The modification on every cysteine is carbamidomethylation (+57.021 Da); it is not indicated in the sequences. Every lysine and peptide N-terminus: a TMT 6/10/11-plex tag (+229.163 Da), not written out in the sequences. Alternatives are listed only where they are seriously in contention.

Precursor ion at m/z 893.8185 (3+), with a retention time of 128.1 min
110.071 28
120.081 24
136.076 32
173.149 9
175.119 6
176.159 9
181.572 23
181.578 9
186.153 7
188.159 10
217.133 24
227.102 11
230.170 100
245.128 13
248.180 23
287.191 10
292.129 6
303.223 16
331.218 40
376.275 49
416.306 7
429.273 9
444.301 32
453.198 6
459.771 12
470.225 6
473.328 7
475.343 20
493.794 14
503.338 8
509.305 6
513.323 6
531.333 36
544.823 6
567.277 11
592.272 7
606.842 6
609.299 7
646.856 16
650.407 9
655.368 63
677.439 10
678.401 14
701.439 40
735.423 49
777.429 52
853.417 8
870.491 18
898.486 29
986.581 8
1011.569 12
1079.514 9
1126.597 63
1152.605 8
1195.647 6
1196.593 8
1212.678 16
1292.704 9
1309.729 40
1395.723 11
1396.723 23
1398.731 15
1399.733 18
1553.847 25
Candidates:
1. TLSFGYLDPFPPEERPEVK - 0.99
Elemental formula: C120[13C]8H193N25[15N]2O35; Precursor error: -0.9 ppm; Share of listed intensity explained: 76%; Source protein: Contactin-1 (Cntn1, P12960); Taxon: Mus musculus; Neutral mass: 2678.434 Da; Residues whose order the peaks leave open: P9-F10, P12-E13, P16-E17
Fragment annotation:
110.071 28 unknown
120.081 24 imm. F
136.076 32 imm. Y
173.149 9 unknown
175.119 6 unknown
176.159 9 unknown
181.572 23 unknown
181.578 9 unknown
186.153 7 unknown
188.159 10 unknown
217.133 24 internal PF-CO
227.102 11 internal PE
230.170 100 whole tag
245.128 13 internal PF
248.180 23 unknown
287.191 10 unknown
292.129 6 internal SFG
303.223 16 a1+
331.218 40 b1+
376.275 49 y1+
416.306 7 a2+
429.273 9 y5++
444.301 32 b2+
453.198 6 internal PPEE
459.771 12 unknown
470.225 6 unknown
473.328 7 unknown
475.343 20 y2+
493.794 14 y6++
503.338 8 a3+
509.305 6 unknown
513.323 6 b3-H2O+
531.333 36 b3+
544.823 6 unknown
567.277 11 unknown
592.272 7 unknown
606.842 6 y8++
609.299 7 internal PPEER
646.856 16 y9-NH3++
650.407 9 a4+
655.368 63 y9++
677.439 10 unknown
678.401 14 b4+
701.439 40 y4+
735.423 49 b5+
777.429 52 y11++
853.417 8 unknown
870.491 18 a6+
898.486 29 b6+
986.581 8 y6+
1011.569 12 b7+
1079.514 9 unknown
1126.597 63 b8+
1152.605 8 unknown
1195.647 6 y8-NH3+
1196.593 8 unknown
1212.678 16 y8+
1292.704 9 y9-NH3+
1309.729 40 y9+
1395.723 11 unknown
1396.723 23 unknown
1398.731 15 unknown
1399.733 18 unknown
1553.847 25 y11+

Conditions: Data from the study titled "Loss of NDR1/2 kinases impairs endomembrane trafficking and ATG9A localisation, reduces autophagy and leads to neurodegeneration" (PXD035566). The specimen is from Mus musculus. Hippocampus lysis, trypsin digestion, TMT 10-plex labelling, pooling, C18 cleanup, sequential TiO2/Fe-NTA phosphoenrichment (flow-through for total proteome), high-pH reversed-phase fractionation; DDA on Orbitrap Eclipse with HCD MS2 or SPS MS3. For digestion, trypsin was used. Acquisition details: instrument Orbitrap Eclipse, fragmentation HCD.